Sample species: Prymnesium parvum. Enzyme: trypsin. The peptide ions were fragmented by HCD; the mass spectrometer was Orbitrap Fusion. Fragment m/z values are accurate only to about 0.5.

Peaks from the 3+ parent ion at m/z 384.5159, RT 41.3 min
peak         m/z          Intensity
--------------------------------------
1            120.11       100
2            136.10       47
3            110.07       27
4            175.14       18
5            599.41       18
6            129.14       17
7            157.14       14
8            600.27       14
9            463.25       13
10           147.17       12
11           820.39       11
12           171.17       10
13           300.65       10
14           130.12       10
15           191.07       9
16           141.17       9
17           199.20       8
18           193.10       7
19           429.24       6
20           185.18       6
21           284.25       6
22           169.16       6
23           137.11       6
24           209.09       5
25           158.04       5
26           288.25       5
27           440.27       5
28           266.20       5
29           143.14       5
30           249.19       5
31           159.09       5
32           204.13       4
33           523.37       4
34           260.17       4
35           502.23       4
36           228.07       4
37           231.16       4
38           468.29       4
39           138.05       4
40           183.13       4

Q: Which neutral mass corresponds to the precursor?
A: It is 1150.526 Da, since (m/z − 1.00728) × 3 gives that value.

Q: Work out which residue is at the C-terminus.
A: Arginine, symbol R.

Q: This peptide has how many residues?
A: Number of residues: 9.

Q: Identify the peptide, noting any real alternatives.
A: FALGYHQC[+57.0215]R
Probability correct: 0.90

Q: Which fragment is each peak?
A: y(1) at 175.14, y(3) at 463.25, y(4)^2 at 300.65, y(6) at 820.39, y(1)-18 at 157.14, a(2) at 191.07, immonium H at 110.07, immonium F at 120.11, immonium Y at 136.10

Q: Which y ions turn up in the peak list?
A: y1, y3, y4 and y6.